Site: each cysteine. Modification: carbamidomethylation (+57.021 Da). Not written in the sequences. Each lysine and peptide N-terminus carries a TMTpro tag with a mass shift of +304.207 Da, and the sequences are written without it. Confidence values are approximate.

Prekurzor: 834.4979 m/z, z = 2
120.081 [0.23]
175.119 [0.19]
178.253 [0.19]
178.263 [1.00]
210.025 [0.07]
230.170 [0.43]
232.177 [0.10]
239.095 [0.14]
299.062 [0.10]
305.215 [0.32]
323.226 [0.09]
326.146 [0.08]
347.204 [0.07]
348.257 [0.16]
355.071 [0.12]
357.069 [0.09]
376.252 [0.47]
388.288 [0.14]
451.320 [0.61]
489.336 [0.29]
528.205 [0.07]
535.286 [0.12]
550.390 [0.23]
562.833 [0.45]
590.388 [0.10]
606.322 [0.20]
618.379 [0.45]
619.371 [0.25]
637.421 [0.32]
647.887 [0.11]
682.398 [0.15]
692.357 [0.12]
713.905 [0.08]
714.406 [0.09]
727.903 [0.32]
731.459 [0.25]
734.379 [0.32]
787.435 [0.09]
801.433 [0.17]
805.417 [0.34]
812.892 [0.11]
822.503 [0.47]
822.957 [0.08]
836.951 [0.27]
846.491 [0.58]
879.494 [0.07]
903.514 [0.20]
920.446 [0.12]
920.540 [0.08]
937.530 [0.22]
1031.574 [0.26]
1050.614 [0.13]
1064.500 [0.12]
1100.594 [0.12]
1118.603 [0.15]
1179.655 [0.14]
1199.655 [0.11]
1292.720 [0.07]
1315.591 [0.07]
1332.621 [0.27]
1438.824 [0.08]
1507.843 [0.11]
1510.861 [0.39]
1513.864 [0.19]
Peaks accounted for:
mz,ion
451.320,y1 +K
550.390,y2 +V
637.421,y3 +S
822.503,y5 +GQ
937.530,y6 +D
1050.614,y7 +L
1179.655,y8 +E
376.252,b1 +A
489.336,b2 +L
618.379,b3 +E
731.459,b4 +L
846.491,b5 +D
903.514,b6 +G
1031.574,b7 +Q
1118.603,b8 +S
1100.594,b8-18
1199.655,b9-18
348.257,a1
590.388,a3
305.215,tag ion
Best candidate: ALELDGQSVK
Confidence in the match: very strong, 99%
Next best: -
Mods: only the fixed ones
Matched intensity: 41%
Bond coverage: 9 of 9
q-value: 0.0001
From protein: E3 ubiquitin-protein ligase CHIP (Stub1, Q9WUD1)
Protein's organism: Mus musculus
Residues whose order the peaks leave open: none

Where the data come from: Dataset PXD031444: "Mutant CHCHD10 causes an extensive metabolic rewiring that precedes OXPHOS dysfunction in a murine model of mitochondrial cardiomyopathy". The material is from Mus musculus. Proteins were cut into peptides with trypsin. The spectra come from Orbitrap Fusion Lumos, and fragmentation was by HCD.